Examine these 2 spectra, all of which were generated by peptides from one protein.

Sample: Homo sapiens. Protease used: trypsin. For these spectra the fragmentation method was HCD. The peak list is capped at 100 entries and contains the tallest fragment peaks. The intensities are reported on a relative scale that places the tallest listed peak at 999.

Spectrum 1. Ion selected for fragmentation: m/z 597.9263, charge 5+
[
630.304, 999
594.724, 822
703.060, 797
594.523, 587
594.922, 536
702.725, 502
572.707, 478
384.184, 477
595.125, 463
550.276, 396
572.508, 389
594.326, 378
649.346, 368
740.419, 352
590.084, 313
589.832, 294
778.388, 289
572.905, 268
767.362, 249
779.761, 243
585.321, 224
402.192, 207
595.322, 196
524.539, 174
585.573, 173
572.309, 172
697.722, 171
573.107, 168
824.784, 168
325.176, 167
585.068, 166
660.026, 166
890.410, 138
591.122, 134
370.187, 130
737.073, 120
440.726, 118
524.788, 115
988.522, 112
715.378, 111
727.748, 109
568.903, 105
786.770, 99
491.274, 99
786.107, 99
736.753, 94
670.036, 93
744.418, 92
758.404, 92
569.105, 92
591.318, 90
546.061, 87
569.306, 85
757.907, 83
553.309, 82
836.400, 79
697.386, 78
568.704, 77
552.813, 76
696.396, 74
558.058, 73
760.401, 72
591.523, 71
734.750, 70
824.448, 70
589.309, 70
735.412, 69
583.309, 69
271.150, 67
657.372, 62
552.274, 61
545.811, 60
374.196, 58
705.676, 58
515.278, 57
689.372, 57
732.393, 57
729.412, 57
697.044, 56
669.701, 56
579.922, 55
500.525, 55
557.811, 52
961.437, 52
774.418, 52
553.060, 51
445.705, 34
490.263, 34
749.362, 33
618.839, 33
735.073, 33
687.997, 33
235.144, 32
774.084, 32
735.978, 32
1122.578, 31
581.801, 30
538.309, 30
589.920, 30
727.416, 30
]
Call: RNMIDHIVLHREERVVPIEVC[Carbamidomethyl]RSK
Match confidence: secure
Fragment ions: [(271.150, "b2"), (325.176, "y5 2+"), (374.196, "a3"), (384.184, "b6 2+"), (402.192, "b3"), (440.726, "b7 2+"), (490.263, "b8 2+"), (491.274, "y12 3+"), (515.278, "b4"), (550.276, "y4"), (585.321, "y10-NH3 2+"), (594.326, "precursor-H2O 5+"), (594.523, "precursor-NH3 5+"), (594.724, "precursor-NH3 5+ isotope"), (594.922, "precursor-NH3 5+ 2nd isotope"), (595.125, "precursor-NH3 5+ 3rd isotope"), (630.304, "b5"), (649.346, "y5"), (669.701, "y16 3+"), (670.036, "y16 3+ isotope"), (702.725, "y17 3+"), (703.060, "y17 3+ isotope"), (740.419, "y18 3+"), (757.907, "b12 2+"), (758.404, "b12 2+ isotope"), (767.362, "b6"), (778.388, "y6"), (779.761, "b19 3+"), (786.107, "y19 3+"), (824.448, "y20 3+"), (824.784, "y20 3+ isotope"), (988.522, "y8")]

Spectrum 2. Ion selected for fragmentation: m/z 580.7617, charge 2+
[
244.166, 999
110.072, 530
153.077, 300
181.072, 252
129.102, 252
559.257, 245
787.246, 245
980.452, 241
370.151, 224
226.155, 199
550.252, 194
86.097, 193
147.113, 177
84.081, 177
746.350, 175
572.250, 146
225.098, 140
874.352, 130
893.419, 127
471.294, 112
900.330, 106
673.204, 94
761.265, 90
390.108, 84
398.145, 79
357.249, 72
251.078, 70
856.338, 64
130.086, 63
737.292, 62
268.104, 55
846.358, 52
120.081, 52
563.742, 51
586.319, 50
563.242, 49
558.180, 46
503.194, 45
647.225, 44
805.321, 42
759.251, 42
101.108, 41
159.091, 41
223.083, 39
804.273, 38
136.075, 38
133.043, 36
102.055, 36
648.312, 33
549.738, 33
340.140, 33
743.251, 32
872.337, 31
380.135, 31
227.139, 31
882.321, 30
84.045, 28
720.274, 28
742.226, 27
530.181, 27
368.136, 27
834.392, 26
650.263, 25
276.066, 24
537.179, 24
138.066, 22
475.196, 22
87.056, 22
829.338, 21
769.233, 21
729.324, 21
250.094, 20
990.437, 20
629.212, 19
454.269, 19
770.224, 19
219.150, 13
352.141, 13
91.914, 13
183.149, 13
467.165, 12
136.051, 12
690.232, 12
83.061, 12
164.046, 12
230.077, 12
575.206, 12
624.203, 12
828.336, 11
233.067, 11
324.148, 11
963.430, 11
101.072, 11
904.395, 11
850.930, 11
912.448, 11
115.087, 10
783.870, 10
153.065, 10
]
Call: [Carbamyl]-HSFC[Carbamidomethyl]DNLPK
Match confidence: secure
Fragment ions: [(84.081, "imm K-NH3"), (86.097, "imm L/I"), (87.056, "imm N"), (101.108, "imm K"), (110.072, "imm H"), (120.081, "imm F"), (129.102, "y1-H2O"), (130.086, "y1-NH3"), (133.043, "imm C(cam)"), (147.113, "y1"), (153.077, "a1"), (181.072, "b1"), (226.155, "y2-H2O"), (227.139, "y2-NH3"), (230.077, "internal DN"), (244.166, "y2"), (250.094, "b2-H2O"), (268.104, "b2"), (276.066, "internal C[Carbamidomethyl]D"), (357.249, "y3"), (390.108, "internal C[Carbamidomethyl]DN"), (454.269, "y4-NH3"), (471.294, "y4"), (503.194, "internal C[Carbamidomethyl]DNL"), (537.179, "internal FC[Carbamidomethyl]DN"), (572.250, "precursor-NH3 2+"), (575.206, "b4"), (586.319, "y5"), (690.232, "b5"), (729.324, "y6-NH3"), (746.350, "y6"), (787.246, "b6-NH3"), (804.273, "b6"), (893.419, "y7"), (900.330, "b7-NH3"), (963.430, "y8-NH3"), (980.452, "y8")]

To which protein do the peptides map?
Zinc finger protein 462 (ZNF462, Q96JM2).